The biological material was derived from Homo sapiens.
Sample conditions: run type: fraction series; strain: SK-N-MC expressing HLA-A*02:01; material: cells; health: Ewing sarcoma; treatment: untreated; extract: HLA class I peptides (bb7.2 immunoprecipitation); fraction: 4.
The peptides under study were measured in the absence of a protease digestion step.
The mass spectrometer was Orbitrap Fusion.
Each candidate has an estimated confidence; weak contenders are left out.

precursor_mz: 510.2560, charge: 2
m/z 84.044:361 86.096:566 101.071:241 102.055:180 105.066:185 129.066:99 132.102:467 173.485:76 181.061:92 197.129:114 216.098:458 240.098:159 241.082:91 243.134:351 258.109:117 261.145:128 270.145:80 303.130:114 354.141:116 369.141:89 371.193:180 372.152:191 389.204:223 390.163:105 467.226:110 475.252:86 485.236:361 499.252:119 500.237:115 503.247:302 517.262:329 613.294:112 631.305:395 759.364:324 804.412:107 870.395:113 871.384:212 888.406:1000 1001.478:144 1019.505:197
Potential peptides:
#1 SQSSIQQEL | 99%
Molecular formula: C41H70N12O18
Share of listed intensity explained: 86%
From protein: Zinc finger CCCH domain-containing protein 13 (ZC3H13, Q5T200)
Organism: Homo sapiens
Order not fixed by the main ion series: S1-Q2
Assignments: 84.044: imm(E-18) | 86.096: imm(L/I) | 101.071: imm(Q) | 102.055: imm(E) | 132.102: y1 | 216.098: b2 | 240.098: int QE-18 | 243.134: y2-18 | 258.109: int QE | 261.145: y2 | 303.130: b3 | 371.193: y3-18 | 372.152: b4-18 | 389.204: y3 | 390.163: b4 | 475.252: a5 | 485.236: b5-18 | 499.252: y4-18 | 500.237: y4-17 | 503.247: b5 | 517.262: y4 | 613.294: b6-18 | 631.305: b6 | 759.364: b7 | 804.412: y7 | 870.395: b8-18 | 871.384: b8-17 | 888.406: b8 | 1019.505: prec